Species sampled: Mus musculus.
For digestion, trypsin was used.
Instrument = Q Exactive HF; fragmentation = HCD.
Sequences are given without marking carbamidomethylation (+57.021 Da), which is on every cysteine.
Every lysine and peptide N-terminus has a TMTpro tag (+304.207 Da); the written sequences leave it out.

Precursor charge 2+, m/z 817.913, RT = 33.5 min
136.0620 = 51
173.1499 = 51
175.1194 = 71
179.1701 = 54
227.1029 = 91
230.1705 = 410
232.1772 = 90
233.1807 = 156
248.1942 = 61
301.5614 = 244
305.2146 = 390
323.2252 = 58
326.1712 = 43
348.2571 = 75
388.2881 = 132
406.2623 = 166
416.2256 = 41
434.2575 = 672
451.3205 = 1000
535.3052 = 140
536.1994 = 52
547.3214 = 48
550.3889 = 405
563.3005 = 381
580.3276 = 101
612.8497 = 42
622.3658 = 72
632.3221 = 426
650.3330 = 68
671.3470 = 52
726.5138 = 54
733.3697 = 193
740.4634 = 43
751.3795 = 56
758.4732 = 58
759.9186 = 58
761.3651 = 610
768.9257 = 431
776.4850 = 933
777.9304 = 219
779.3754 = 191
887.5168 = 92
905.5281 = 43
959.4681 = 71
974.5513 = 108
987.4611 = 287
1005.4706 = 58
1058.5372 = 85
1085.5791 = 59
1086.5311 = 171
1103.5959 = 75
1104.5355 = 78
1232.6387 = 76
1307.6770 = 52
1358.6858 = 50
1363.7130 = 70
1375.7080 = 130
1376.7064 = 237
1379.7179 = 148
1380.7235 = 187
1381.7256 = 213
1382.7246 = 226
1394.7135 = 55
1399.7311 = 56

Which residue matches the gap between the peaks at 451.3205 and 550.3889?
The gap equals 99.0684 and corresponds to valine (V), which has a residue mass of 99.0684.

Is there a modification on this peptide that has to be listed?
Yes, phosphorylation on S3.

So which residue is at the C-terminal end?
That is lysine (K).

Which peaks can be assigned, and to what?
- 451.3205: y1
- 550.3889: y2
- 776.4850: y4
- 905.5281: y5
- 434.2575: b1
- 563.3005: b2
- 758.4732: y4-H2O
- 887.5168: y5-H2O
- 974.5513: y6-H3PO4
- 1103.5959: y7-H3PO4
- 632.3221: b3-H3PO4
- 761.3651: b4-H3PO4
- 987.4611: b6-H3PO4
- 1086.5311: b7-H3PO4
- 406.2623: a1
- 535.3052: a2
- 768.9257: parent-H3PO4++
- 227.1029: internal-EP
- 326.1712: internal-PEV
- 305.2146: intact tag

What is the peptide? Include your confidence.
EES(ph)EPEVK
Posterior probability: 0.99

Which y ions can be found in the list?
y1, y2, y4 and y5.

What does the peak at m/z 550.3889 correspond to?
The ion observed at m/z 550.3889 is y2. It represents the last 2 residues (VK), charge 1+.

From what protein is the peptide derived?
Microtubule-associated protein 1A (Map1a, Q9QYR6), residues 642 to 649.

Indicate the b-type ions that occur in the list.
b1 and b2.